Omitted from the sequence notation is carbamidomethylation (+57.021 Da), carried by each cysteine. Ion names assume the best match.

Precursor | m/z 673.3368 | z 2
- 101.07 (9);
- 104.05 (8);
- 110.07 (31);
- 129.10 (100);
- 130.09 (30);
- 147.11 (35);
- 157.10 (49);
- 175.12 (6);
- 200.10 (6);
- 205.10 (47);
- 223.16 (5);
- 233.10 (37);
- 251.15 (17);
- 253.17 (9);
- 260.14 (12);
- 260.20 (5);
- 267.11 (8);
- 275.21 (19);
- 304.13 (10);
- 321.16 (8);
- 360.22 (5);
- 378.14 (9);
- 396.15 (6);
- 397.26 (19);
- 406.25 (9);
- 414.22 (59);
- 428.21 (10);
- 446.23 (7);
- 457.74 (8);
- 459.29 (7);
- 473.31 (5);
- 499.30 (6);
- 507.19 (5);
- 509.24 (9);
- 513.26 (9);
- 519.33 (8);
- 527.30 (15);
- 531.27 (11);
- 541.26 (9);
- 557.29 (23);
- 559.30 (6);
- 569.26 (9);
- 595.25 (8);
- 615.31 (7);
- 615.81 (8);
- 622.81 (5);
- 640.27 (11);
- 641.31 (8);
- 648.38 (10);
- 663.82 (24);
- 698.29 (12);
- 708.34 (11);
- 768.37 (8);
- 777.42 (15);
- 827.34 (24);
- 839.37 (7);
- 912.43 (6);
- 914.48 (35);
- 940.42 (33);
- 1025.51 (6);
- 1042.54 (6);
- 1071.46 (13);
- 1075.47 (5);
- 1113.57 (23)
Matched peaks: [(147.11, "y1 +K"), (275.21, "y2 +K"), (406.25, "y3 +M"), (519.33, "y4 +L"), (648.38, "y5 +E"), (777.42, "y6 +E"), (914.48, "y7 +H"), (457.74, "y7(2+)"), (1042.54, "y8 +Q"), (1113.57, "y9 +A"), (557.29, "y9(2+)"), (622.81, "y10(2+) +M"), (233.10, "b2 +TM"), (304.13, "b3 +A"), (569.26, "b5 +QH"), (698.29, "b6 +E"), (827.34, "b7 +E"), (940.42, "b8 +L"), (1071.46, "b9 +M"), (129.10, "y1-H2O"), (130.09, "y1-NH3"), (1025.51, "y8-NH3"), (513.26, "y8-NH3(2+)"), (205.10, "a2"), (541.26, "a5"), (912.43, "a8"), (200.10, "AQ internal"), (260.14, "MK internal"), (267.11, "HE internal"), (378.14, "HEE-H2O internal"), (396.15, "HEE internal"), (509.24, "HEEL internal"), (101.07, "immonium Q"), (104.05, "immonium M"), (110.07, "immonium H")]
Match: TMAQHEELMKK (99%)
Chemical formula: C56H96N16O18S2
Monoisotopic mass: 1344.6530 Da
Precursor mass error: +4.5 ppm
Bonds covered: 10 of 10
Source protein: Nucleoprotein TPR (TPR, P12270)
Protein's organism: Homo sapiens
Neutral mass: 1344.659 Da
Order not shown by the fragments: none

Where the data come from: Biological source: Homo sapiens. Conditions of this sample: material: cell line; strain: IOSE397. The proteins had been digested by trypsin. Fragmentation by HCD.